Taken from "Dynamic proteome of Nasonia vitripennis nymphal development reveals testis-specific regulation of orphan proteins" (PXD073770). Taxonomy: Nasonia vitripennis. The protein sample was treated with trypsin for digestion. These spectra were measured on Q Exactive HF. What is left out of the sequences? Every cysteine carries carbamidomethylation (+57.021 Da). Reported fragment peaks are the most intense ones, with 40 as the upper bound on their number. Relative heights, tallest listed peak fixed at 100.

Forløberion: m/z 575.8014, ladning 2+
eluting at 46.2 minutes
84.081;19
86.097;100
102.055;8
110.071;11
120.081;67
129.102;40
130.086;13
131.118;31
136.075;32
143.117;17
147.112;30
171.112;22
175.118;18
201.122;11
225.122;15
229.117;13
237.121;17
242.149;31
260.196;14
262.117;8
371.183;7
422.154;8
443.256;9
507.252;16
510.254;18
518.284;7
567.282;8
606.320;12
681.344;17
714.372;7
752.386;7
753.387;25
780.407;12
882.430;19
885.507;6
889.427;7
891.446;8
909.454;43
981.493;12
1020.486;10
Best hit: LQEVYEELK [secure, 99%]
Modifications: none
Error: -3.0 ppm
Organism: Nasonia vitripennis
Neutral mass: 1149.588 Da
Order not shown by the fragments: L1-Q2
Explained peaks:
84.08 → imm. K-NH3
86.10 → imm. L/I
102.06 → imm. E
129.10 → y(1)-H2O
130.09 → y(1)-NH3
136.08 → imm. Y
147.11 → y(1)
201.12 → int(EV-CO)
225.12 → b(2)-NH3
229.12 → int(EV)
242.15 → b(2)
260.20 → y(2)
422.15 → int(YEE)
510.25 → y(8)-H2O(2+)
518.28 → y(4)
681.34 → y(5)
780.41 → y(6)
891.45 → y(7)-H2O
909.45 → y(7)
1020.49 → y(8)-NH3
Likely interfering peptide: AVVEFVTSGSR (2+), giving b(2) 171.11, y(1) 175.12, y(5) 507.25, y(6) 606.32, y(7) 753.39, y(8) 882.43, y(9) 981.49